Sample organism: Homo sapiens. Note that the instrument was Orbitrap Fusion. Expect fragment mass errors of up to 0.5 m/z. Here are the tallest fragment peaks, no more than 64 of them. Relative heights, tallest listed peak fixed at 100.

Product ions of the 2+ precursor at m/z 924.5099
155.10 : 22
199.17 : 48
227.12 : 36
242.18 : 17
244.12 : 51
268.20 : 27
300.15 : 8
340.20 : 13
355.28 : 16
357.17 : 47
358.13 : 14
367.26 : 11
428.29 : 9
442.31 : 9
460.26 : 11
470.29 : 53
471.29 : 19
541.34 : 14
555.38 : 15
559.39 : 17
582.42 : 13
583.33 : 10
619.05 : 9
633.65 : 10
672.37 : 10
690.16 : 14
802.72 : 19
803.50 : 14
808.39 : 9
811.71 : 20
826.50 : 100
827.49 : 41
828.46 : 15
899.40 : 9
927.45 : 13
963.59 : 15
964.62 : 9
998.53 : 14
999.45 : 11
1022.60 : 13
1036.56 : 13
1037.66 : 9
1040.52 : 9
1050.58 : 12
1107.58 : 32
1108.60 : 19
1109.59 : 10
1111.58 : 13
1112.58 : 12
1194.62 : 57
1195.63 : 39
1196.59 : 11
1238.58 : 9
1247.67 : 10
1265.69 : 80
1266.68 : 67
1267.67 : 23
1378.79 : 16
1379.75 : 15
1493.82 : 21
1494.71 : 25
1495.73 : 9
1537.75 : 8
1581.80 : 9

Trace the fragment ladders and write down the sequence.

The precursor appears at m/z 924.5099 with charge 2+; its neutral mass is 1847.005 Da.

Stepping through the y ions from the C-terminus, beginning from water plus a proton (19.018):
y ion 155.10: +136.08 = an unread stretch
y ion 268.20: +113.10 = L/I
y ion 367.26: +99.06 = V
y ion 582.42: +215.16 = a gap consistent with K/Q + S, or N + T
y ion 826.50: +244.08 = a gap consistent with D + E, or F + P, or L/I + M, or M(+15.99) + P
y ion 963.59: +137.09 = H
y ion 1050.58: +86.99 = S
y ion 1107.58: +57.00 = G
y ion 1194.62: +87.04 = S
y ion 1265.69: +71.07 = A
y ion 1378.79: +113.10 = L/I
y ion 1493.82: +115.03 = D
Step from the final y ion to the whole peptide (MH+): 354.19 = an unread stretch

b series, read from the N-terminus, beginning at a proton (1.007):
b2 227.12: +226.11 = a gap consistent with E + P, or L/I + L/I
b3 355.28: +128.16 = K/Q
b4 470.29: +115.01 = D
b5 583.33: +113.04 = L/I
b ion 1022.60: +439.27 = an unread stretch

Putting the steps together: (226.11 Da)(K/Q)DLASGSH(244.08 Da)(215.16 Da)VL(136.08 Da). This is not a full sequence. Each L may be isoleucine.

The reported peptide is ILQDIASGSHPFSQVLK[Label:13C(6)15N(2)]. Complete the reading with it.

226.11 Da is IL, whose residues add up to 226.168.
244.08 Da is PF, whose residues add up to 244.121.
215.16 Da is SQ, whose residues add up to 215.091.
136.08 Da is K[Label:13C(6)15N(2)], whose residues add up to 136.109.
Peptide mass: 1847.003 Da (calculated).

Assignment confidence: confident, 99%
Peak labels: 155.10 y1, 268.20 y2, 367.26 y3, 582.42 y5, 826.50 y7, 963.59 y8, 1050.58 y9, 1107.58 y10, 1194.62 y11, 1265.69 y12, 1378.79 y13, 690.16 y13^2, 1493.82 y14, 811.71 y15^2, 227.12 b2, 355.28 b3, 470.29 b4, 583.33 b5, 1022.60 b10, 808.39 y7-H2O, 1247.67 y12-H2O, 199.17 a2, 442.31 a4, 555.38 a5, 471.29 b4 13C, 827.49 y7 13C, 964.62 y8 13C, 1108.60 y10 13C, 1195.63 y11 13C, 1379.75 y13 13C